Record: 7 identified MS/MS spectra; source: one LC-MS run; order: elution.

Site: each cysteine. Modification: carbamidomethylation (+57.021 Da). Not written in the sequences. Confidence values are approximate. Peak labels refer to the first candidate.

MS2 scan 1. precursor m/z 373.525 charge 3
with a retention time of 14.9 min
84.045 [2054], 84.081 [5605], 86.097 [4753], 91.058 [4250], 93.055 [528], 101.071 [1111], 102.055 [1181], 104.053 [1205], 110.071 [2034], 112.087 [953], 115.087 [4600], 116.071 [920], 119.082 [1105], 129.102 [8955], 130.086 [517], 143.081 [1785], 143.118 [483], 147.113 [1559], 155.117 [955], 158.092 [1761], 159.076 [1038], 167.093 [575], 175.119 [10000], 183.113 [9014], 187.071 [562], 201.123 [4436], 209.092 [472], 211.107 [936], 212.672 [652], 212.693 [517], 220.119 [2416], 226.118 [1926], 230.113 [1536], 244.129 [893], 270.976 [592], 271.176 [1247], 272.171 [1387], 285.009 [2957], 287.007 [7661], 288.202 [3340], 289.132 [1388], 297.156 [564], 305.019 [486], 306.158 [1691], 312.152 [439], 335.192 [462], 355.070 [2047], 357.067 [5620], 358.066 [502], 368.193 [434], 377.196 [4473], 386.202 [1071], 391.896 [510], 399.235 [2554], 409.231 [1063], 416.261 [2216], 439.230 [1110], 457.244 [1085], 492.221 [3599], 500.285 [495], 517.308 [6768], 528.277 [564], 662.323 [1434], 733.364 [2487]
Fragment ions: 175.119 y1, 84.081 immonium K-17, 115.087 a2, 377.196 y3, 492.221 y4, 733.364 y7, 220.119 b5-18^2, 143.081 b2, 158.092 y1-17, 306.158 y2, 230.113 a3, 662.323 y6, 289.132 y2-17, 271.176 int. KAA, 104.053 immonium M, 439.230 b5-18, 457.244 b5, 386.202 b4, 112.087 immonium R-17, 528.277 b6, 500.285 a6, 368.193 b4-18
Likeliest peptide: AADKAAVDAMR - 0.99
Molecular formula: C45H79N15O16S | Theoretical neutral mass: 1117.5550 Da | Measured neutral mass: 1117.553 Da

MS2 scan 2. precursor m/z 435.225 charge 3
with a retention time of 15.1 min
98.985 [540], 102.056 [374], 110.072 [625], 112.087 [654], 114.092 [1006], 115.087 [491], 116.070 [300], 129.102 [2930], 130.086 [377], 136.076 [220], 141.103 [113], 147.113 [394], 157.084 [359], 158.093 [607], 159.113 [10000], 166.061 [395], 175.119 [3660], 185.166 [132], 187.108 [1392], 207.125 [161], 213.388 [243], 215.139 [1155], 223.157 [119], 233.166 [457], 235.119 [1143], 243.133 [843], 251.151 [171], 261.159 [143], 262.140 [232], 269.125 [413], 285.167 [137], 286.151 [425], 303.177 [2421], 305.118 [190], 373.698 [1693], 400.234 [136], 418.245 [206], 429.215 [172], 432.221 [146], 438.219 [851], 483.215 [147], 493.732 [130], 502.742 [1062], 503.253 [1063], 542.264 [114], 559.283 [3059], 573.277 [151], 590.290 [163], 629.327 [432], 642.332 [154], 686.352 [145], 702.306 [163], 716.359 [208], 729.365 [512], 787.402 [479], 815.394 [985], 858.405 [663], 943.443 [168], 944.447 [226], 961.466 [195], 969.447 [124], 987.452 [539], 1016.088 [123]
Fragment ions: 159.113 a2, 175.119 y1, 559.283 y9^2, 303.177 y2, 373.698 y6^2, 187.108 b2, 215.139 int. LE-28, 503.253 y4, 502.742 y8^2, 438.219 y7^2, 243.133 int. LE, 858.405 y7-17, 112.087 immonium R-17, 158.093 y1-17, 987.452 y8-17, 729.365 y6-17, 286.151 y2-17, 102.056 immonium E, 642.332 y5-17, 432.221 y3, 285.167 y2-18, 493.732 y8-18^2
Likeliest peptide: SVLEESRAEQR - 0.99
Molecular formula: C52H90N18O21 | Theoretical neutral mass: 1302.6528 Da | Measured neutral mass: 1302.653 Da

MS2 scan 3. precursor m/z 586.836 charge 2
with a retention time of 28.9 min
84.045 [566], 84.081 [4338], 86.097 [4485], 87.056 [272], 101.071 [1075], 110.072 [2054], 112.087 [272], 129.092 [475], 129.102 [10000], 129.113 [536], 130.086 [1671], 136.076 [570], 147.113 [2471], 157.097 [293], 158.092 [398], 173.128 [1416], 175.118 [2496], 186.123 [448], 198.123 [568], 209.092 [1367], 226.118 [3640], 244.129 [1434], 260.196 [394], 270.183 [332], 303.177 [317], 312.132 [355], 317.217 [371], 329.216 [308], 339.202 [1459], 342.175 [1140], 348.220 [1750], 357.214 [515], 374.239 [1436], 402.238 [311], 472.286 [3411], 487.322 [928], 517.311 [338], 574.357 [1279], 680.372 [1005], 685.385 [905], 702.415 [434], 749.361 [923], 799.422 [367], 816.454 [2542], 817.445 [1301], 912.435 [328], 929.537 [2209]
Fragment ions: 129.102 y1-18, 86.097 immonium L/I, 84.081 immonium K-17, 226.118 b2-18, 816.454 y8, 147.113 y1, 929.537 y9, 130.086 y1-17, 339.202 b3-18, 374.239 y4, 244.129 b2, 574.357 y6, 101.071 immonium Q, 487.322 y5, 685.385 y7-17, 84.045 immonium Q-17, 357.214 b3, 702.415 y7, 260.196 y2, 317.217 y3, 799.422 b7, 329.216 a3, 87.056 immonium N
Likeliest peptide: DKLNQSLGGIK - 0.99
Molecular formula: C50H89N15O17 | Theoretical neutral mass: 1171.6561 Da | Measured neutral mass: 1171.657 Da

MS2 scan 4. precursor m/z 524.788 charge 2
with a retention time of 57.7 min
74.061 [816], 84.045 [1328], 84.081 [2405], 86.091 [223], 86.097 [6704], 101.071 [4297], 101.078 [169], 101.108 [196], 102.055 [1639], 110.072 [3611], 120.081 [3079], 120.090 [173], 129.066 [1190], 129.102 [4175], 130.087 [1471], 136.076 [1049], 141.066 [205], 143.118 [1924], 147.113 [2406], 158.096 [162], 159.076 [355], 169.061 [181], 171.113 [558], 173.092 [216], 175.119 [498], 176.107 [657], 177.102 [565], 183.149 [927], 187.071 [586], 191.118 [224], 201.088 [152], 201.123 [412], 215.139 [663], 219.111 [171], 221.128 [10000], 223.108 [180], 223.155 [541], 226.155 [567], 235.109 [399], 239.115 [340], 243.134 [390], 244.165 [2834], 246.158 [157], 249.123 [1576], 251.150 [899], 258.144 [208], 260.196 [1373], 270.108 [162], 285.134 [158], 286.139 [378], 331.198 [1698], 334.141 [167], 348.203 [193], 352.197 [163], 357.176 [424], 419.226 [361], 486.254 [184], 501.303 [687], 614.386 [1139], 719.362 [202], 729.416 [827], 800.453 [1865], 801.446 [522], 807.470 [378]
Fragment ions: 221.128 a2, 86.097 immonium L/I, 129.102 y1-18, 120.081 immonium F, 244.165 y2, 147.113 y1, 84.081 immonium K-17, 143.118 int. LG-28, 800.453 y8, 331.198 y3, 249.123 b2, 130.087 y1-17, 614.386 y6, 729.416 y7, 74.061 a1, 501.303 y5, 187.071 int. AD, 226.155 y2-18, 171.113 int. LG, 357.176 int. ADLG, 201.123 int. LS, 286.139 int. DLG, 159.076 int. AD-28, 191.118 int. FA-28, 258.144 int. GLS, 101.108 immonium K, 219.111 int. FA, 334.141 int. FAD
Likeliest peptide: TFADLGLSPK - 0.99
Molecular formula: C48H77N11O15 | Theoretical neutral mass: 1047.5601 Da | Measured neutral mass: 1047.561 Da

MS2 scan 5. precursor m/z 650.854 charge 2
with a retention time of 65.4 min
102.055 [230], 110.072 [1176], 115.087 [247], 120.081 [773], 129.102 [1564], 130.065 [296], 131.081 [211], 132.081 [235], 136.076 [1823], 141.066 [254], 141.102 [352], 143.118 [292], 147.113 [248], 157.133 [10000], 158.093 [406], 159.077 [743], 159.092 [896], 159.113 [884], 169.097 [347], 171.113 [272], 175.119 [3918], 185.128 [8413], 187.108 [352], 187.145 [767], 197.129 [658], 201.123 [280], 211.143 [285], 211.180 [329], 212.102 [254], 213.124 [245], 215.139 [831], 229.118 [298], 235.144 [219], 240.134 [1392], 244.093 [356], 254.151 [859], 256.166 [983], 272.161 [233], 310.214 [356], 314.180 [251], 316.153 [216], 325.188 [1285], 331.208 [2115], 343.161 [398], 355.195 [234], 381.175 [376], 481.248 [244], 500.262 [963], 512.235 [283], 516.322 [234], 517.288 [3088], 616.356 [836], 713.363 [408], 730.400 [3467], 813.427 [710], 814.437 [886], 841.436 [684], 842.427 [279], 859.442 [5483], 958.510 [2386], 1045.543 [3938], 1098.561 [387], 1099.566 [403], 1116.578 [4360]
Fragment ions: 157.133 a2, 185.128 b2, 859.442 y7, 1116.578 y10, 1045.543 y9, 175.119 y1, 730.400 y6, 517.288 y4, 958.510 y8, 331.208 y3, 325.188 b4-18, 256.166 b3, 500.262 y4-17, 159.092 immonium W, 159.113 int. SV-28, 254.151 int. LAS-18, 616.356 y5, 159.077 int. AS, 841.436 y7-18, 158.093 y1-17, 1099.566 y10-18 iso1, 343.161 int. VEN, 1098.561 y10-18, 244.093 int. EN, 187.108 int. SV, 169.097 int. SV-18, 229.118 int. VE, 201.123 int. VE-28, 141.066 int. AS-18, 314.180 y3-17, 272.161 int. LAS, 102.055 immonium E, 316.153 int. SVE, 131.081 int. AS-28
Likeliest peptide: ALASVENVWGVR - 0.99
Molecular formula: C58H93N17O17 | Theoretical neutral mass: 1299.6935 Da | Measured neutral mass: 1299.693 Da

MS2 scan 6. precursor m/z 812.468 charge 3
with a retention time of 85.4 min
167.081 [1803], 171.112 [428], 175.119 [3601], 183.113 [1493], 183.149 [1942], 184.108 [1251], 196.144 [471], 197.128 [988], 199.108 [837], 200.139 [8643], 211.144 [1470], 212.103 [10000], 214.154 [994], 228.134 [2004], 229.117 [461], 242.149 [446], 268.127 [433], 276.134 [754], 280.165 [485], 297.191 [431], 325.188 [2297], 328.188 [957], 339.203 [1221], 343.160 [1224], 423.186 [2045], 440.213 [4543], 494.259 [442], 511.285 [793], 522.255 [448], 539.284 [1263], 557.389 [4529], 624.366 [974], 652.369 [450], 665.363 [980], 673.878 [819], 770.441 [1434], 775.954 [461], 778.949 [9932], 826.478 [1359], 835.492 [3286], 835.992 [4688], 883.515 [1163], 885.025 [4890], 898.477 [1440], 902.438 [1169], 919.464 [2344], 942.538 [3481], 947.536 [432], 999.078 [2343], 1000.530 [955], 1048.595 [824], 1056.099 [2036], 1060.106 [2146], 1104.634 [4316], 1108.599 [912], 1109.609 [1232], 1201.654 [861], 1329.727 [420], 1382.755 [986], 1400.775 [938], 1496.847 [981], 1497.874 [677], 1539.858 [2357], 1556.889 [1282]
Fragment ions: 212.103 int. PN, 778.949 y13^2, 200.139 a2, 885.025 y15^2, 440.213 int. PNID, 557.389 y4, 1104.634 y19^2, 175.119 y1, 942.538 y16^2, 1539.858 y13-17, 999.078 y17^2, 325.188 b3, 1056.099 y18^2, 228.134 b2, 183.149 int. IP-28, 211.144 int. IP, 770.441 y13-17^2, 826.478 y14-18^2, 1556.889 y13, 539.284 int. PNIDV, 184.108 int. PN-28, 343.160 int. NID, 339.203 int. PIQ, 214.154 int. IQ-28, 665.363 y11-17^2, 328.188 int. IDV, 1048.595 y8, 673.878 y11^2, 229.117 int. ID, 652.369 int. PNIDVL, 242.149 int. IQ, 297.191 a3, 171.112 int. GI, 1329.727 y11-17
Likeliest peptide: NIPNIDVLPIQGINVYDILRR - 0.98
Molecular formula: C110H183N31O31 | Theoretical neutral mass: 2434.3696 Da | Measured neutral mass: 2434.382 Da

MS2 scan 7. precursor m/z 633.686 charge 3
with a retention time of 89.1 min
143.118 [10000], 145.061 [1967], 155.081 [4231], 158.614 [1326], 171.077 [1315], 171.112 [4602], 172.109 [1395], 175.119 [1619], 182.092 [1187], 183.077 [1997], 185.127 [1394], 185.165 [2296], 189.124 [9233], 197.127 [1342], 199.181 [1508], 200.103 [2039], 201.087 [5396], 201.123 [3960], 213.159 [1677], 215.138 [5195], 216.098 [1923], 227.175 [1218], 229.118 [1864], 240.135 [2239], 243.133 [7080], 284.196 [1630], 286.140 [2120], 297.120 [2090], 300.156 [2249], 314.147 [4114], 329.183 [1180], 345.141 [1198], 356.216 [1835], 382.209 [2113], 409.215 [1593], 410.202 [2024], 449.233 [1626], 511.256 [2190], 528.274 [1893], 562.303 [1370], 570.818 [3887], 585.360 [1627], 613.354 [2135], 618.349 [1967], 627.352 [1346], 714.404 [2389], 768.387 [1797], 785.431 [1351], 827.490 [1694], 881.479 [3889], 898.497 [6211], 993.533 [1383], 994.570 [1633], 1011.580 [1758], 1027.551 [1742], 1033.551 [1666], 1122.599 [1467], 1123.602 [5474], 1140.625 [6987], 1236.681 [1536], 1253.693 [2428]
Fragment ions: 189.124 y2, 243.133 int. EL, 1140.625 b10, 898.497 b8, 1123.602 b10-17, 201.087 int. AE, 215.138 int. IT, 171.112 y2-18, 314.147 b3, 201.123 int. IS, 881.479 b8-17, 570.818 b10^2, 1253.693 b11, 300.156 y3-18, 511.256 b5-17, 297.120 b3-17, 200.103 b2, 410.202 b4-17, 183.077 b2-17, 145.061 int. SG, 618.349 b11-18^2, 216.098 int. SGA, 528.274 b5, 356.216 int. ELI, 768.387 b7-17, 1011.580 b9, 994.570 b9-17, 409.215 b4-18, 1236.681 b11-17, 199.181 int. LI-28, 1122.599 b10-18, 172.109 a2, 562.303 b10-17^2, 785.431 b7, 627.352 b11^2, 197.127 int. IT-18, 227.175 int. LI, 345.141 int. SGAE, 182.092 b2-18, 329.183 int. NIT
Likeliest peptide: QANITKELIEIISGAEAV - 0.99
Molecular formula: C83H143N21O29 | Theoretical neutral mass: 1898.0361 Da | Measured neutral mass: 1898.036 Da

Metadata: Sample origin: Hyphomicrobium sp. MC8b. Experimental condition: strain: MC8b; material: cells; medium: mineral minimal medium; time: exponential phase; genome: PRJEB40967. Digested with trypsin. Acquisition instrument: Q Exactive HF.